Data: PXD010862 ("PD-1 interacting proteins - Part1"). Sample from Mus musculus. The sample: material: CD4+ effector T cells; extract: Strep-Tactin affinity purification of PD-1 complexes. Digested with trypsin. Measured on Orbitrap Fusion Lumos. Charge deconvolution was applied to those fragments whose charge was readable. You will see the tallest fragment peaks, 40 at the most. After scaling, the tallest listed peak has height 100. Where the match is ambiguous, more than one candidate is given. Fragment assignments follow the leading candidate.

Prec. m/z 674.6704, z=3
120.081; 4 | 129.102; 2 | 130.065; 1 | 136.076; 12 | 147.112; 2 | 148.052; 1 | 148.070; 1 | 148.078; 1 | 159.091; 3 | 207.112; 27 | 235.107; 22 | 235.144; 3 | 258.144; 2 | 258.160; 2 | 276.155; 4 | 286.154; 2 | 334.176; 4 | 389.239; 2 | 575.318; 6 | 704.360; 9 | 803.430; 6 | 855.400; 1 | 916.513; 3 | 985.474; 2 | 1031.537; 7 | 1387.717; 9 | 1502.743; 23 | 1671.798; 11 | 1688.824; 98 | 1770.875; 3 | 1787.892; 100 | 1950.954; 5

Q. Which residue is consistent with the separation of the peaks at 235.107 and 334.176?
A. With a residue mass of 99.068, valine (V) matches the gap of 99.069.

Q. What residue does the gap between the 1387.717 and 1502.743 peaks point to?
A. Between the peaks lies a gap of 115.026, matching aspartate (D), for which the residue mass is 115.027.

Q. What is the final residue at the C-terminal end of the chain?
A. Lysine (K)

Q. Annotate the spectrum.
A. 129.102 y_1-H2O | 136.076 imm(Y) | 147.112 y_1 | 159.091 imm(W) | 207.112 a_2 | 235.107 b_2 | 258.144 y_2-H2O | 258.160 int VW-CO | 276.155 y_2 | 286.154 int VW | 334.176 b_3 | 389.239 y_3 | 575.318 y_4 | 704.360 y_5 | 803.430 y_6 | 916.513 y_7 | 1031.537 y_8 | 1387.717 y_11 | 1502.743 y_12 | 1671.798 y_13-NH3 | 1688.824 y_13 | 1770.875 y_14-NH3 | 1787.892 y_14 | 1950.954 y_15

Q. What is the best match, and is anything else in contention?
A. AYVWDNNKDLVEWLEK (99%)